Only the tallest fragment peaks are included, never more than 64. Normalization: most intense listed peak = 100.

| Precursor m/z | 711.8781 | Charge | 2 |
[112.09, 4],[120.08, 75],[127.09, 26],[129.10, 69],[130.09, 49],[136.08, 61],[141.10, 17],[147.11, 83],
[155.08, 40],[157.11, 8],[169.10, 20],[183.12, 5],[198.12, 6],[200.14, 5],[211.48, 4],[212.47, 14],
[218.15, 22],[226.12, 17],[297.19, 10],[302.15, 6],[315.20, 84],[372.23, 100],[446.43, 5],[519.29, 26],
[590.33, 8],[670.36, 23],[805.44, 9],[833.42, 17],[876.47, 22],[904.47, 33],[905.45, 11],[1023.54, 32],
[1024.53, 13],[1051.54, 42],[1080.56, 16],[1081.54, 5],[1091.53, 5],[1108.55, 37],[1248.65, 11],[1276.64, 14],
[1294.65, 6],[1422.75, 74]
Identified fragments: y1+ 147.11; y2+ 218.15; y3+ 315.20; y4+ 372.23; y5+ 519.29; y6+ 590.33; b7+ 670.36; b8+ 833.42; b9+ 904.47; b10+ 1051.54; b11+ 1108.55; b13+ 1276.64; y1-H2O+ 129.10; y1-NH3+ 130.09; y2-H2O+ 200.14; y3-H2O+ 297.19; y13-H2O+ 1248.65; b11-NH3+ 1091.53; a8+ 805.44; a9+ 876.47; a10+ 1023.54; a11+ 1080.56; prec+ 1422.75; internal-GP-CO 127.09; internal-PA-CO 141.10; internal-GP 155.08; internal-PA 169.10; internal-GPA 226.12; internal-FGP 302.15; immonium R-NH3 112.09; immonium F 120.08; immonium Y 136.08
Peptide call: RATVGANYAFGPAK
Estimated probability: 99%
PTMs: none; Molecular formula: C64H99N19O18; Mass error: +0.1 ppm; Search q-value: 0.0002; Protein's organism: Cupriavidus necator

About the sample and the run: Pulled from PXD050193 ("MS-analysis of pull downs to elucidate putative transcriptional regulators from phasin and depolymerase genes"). This one is from Cupriavidus necator H16. Recorded for this sample: strain: Re2058/pCB113 (derived from H16); material: promoter pull-down eluate from crude protein extract; medium: mineral salts medium with canola oil and urea; treatment: promoter DNA pull-down. Proteolytic enzyme: trypsin. Spectrometer: Q Exactive HF. Note that fragments of known charge are reported as if singly charged.